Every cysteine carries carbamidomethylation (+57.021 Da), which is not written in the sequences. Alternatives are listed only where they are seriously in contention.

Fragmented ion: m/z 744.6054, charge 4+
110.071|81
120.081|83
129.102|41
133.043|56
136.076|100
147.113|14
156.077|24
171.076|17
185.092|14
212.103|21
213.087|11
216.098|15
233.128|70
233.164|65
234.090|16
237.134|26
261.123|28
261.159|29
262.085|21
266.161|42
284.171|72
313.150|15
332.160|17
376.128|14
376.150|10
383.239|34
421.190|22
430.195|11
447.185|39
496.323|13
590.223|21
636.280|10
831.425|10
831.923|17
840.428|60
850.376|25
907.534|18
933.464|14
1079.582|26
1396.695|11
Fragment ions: 136.076: imm. Y | 120.081: imm. F | 110.071: imm. H | 284.171: y2 | 233.128: PY-28 internal | 233.164: a2 | 840.428: y16^2+ | 133.043: imm. C(cam) | 266.161: y2-18 | 129.102: y1-18 | 447.185: DPYA internal | 383.239: y3 | 261.159: b2 | 261.123: PY internal | 1079.582: y11 | 237.134: VH internal | 850.376: b8 | 421.190: b3 | 212.103: PN internal | 262.085: CT internal | 907.534: y9 | 831.923: y16-17^2+ | 332.160: PYA internal | 234.090: CT-28 internal | 216.098: NT internal | 313.150: PNT internal | 185.092: DP-28 internal | 376.128: NTC internal | 933.464: y18^2+ | 147.113: y1 | 496.323: y4 | 213.087: DP internal | 636.280: b6 | 831.425: y16-18^2+ | 376.150: DPY internal
Proposed peptide: FLCTGGVDPYADPNTCKGDSGGPLIVHK
Assignment confidence: 90%
Alternative assignments: none
Molecular formula: C129H199N35O42S2; Monoisotopic mass: 2974.3953 Da; Cleavages seen: 12 of 27; Neutral mass: 2974.392 Da; Order not fixed by the main ion series: F1-L2, T4-G6, V7-D8, P9-Y10, A11-D12, P13-K17, G18-D19, S20-L24

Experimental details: Material from Rattus norvegicus was analysed. Sample details: method: nanoLC-MS/MS, data-dependent acquisition, label-free. Cleavage enzyme: trypsin.